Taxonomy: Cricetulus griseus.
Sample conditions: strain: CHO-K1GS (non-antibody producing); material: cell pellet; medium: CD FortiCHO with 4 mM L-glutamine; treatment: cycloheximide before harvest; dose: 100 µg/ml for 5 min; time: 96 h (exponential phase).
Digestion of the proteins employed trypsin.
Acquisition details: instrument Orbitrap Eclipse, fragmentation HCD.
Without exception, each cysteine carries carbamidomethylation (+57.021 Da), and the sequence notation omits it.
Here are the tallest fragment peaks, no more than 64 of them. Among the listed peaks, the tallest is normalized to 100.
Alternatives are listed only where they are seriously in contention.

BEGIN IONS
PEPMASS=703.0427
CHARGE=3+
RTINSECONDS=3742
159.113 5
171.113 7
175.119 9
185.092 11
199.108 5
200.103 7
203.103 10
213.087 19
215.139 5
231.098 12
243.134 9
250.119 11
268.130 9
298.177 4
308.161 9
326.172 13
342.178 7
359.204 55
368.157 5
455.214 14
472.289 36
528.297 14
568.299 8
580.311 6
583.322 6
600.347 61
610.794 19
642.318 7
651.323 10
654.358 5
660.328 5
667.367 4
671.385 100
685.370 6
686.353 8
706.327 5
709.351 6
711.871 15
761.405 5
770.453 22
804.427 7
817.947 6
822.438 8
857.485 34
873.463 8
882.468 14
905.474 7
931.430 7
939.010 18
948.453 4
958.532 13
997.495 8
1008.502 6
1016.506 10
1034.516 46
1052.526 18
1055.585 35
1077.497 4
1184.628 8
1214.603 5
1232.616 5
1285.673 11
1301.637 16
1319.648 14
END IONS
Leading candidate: ETIELVHTEPTSVAQLPSR
Assignment confidence: 99%
Modifications: none
Calculated mass: 2106.0957 Da
Error: +5.0 ppm
Backbone bonds with an ion: 16 of 18
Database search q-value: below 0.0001
Observed mass: 2106.106 Da
Order not fixed by the main ion series: E1-T2, P17-S18
Fragment assignments: 175.119: y1 | 359.204: y3 | 472.289: y4 | 600.347: y5 | 671.385: y6 | 770.453: y7 | 857.485: y8 | 958.532: y9 | 1055.585: y10 | 528.297: y10 2+ | 1184.628: y11 | 1285.673: y12 | 711.871: y13 2+ | 761.405: y14 2+ | 817.947: y15 2+ | 882.468: y16 2+ | 939.010: y17 2+ | 231.098: b2 | 822.438: b7 | 1052.526: b9 | 342.178: y3-NH3 | 583.322: y5-NH3 | 654.358: y6-NH3 | 873.463: y16-H2O 2+ | 213.087: b2-H2O | 326.172: b3-H2O | 455.214: b4-H2O | 568.299: b5-H2O | 667.367: b6-H2O | 804.427: b7-H2O | 905.474: b8-H2O | 1034.516: b9-H2O | 1232.616: b11-H2O | 1319.648: b12-H2O | 660.328: b12-H2O 2+ | 203.103: a2 | 171.113: VA internal | 185.092: PS internal | 199.108: PT internal | 200.103: AQ internal | 215.139: TI internal | 243.134: IE internal | 298.177: LPS internal | 368.157: HTE internal